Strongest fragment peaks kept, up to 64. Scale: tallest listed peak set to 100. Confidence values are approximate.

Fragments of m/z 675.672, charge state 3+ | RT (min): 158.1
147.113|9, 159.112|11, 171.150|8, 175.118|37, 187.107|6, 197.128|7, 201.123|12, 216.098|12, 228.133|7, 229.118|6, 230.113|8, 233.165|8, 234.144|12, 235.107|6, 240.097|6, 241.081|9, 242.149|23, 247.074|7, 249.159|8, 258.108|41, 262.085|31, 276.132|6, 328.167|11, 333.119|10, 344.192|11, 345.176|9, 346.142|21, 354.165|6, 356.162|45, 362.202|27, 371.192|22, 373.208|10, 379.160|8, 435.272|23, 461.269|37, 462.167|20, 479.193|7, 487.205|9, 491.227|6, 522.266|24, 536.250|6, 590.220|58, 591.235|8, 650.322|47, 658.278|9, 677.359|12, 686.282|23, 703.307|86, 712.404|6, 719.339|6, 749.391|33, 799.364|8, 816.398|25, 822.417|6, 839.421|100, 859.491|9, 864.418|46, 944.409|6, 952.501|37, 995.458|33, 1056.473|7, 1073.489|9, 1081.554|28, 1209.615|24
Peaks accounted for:
147.113 y1 +K
234.144 y2 +S
362.202 y3 +Q
461.269 y4 +V
839.421 y7 +YSQ
952.501 y8 +I
1081.554 y9 +E
1209.615 y10 +Q
262.085 b2 +NM[Oxidation]
333.119 b3 +A
462.167 b4 +E
590.220 b5 +Q
703.307 b6 +I
816.398 b7 +I
1073.489 b9 +QE
344.192 y3-H2O
345.176 y3-NH3
686.282 b6-NH3
799.364 b7-NH3
1056.473 b9-NH3
216.098 internal-SQ
228.133 internal-QV
230.113 internal-EQ-CO
240.097 internal-EQ-H2O
242.149 internal-QI
258.108 internal-EQ
371.192 internal-EQI
379.160 internal-YSQ
Best match: NM[Oxidation]AEQIIQEIYSQVQSK
Estimated confidence: 99%
Competing matches: n/a
Modifications: oxidation on M2
Elemental formula: C86H141N23O31S
Intensity explained: 57%
Protein match: Transketolase (Tkt, P40142)
Location: 265-281
Organism: Mus musculus
Neutral mass: 2023.994 Da

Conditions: Origin (species): Mus musculus. Recorded for this sample: material: whole brain lysate immunoprecipitate; treatment: control IgG IP; extract: gel plug in-gel tryptic digest. Digest: trypsin. Instrument = Q Exactive Plus; fragmentation = HCD.